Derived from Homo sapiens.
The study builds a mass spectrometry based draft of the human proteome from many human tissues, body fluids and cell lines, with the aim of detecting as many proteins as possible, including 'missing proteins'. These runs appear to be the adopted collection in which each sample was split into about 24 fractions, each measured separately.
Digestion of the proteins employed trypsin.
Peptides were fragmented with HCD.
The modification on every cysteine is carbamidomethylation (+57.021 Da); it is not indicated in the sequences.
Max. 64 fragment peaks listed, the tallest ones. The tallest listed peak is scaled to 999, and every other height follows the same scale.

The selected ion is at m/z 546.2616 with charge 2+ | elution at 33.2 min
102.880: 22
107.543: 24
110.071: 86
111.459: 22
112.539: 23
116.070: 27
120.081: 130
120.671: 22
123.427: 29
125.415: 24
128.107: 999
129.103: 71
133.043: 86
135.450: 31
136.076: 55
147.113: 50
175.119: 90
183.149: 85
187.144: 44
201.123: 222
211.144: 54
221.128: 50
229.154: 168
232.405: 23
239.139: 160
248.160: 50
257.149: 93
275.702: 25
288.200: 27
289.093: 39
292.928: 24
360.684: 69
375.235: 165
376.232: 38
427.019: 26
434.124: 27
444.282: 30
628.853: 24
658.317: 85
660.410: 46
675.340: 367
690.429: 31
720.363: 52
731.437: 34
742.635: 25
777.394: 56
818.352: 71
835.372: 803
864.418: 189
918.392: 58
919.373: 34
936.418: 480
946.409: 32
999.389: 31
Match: (+42.01)-ITCQGDSLR [0.99]
Chemical formula: C43H74N14O17S; Precursor error: +0.9 ppm; Explained intensity: 68%; Protein: Immunoglobulin lambda variable 3-19 (IGLV3-19, P01714); Residues: 39-47; Protein's organism: Homo sapiens; Order taken from the database: Q4-D6
Marked peaks:
102.880: 22 none
107.543: 24 none
110.071: 86 none
111.459: 22 none
112.539: 23 none
116.070: 27 none
120.081: 130 none
120.671: 22 none
123.427: 29 none
125.415: 24 none
128.107: 999 a1+
129.103: 71 none
133.043: 86 immonium C(cam)
135.450: 31 none
136.076: 55 none
147.113: 50 none
175.119: 90 y1+
183.149: 85 none
187.144: 44 none
201.123: 222 int. SL
211.144: 54 none
221.128: 50 none
229.154: 168 a2+
232.405: 23 none
239.139: 160 b2-H2O+
248.160: 50 none
257.149: 93 b2+
275.702: 25 none
288.200: 27 y2+
289.093: 39 none
292.928: 24 none
360.684: 69 none
375.235: 165 y3+
376.232: 38 none
427.019: 26 none
434.124: 27 none
444.282: 30 none
628.853: 24 none
658.317: 85 y6-NH3+
660.410: 46 none
675.340: 367 y6+
690.429: 31 none
720.363: 52 none
731.437: 34 none
742.635: 25 none
777.394: 56 none
818.352: 71 y7-NH3+
835.372: 803 y7+
864.418: 189 none
918.392: 58 none
919.373: 34 none
936.418: 480 y8+
946.409: 32 none
999.389: 31 none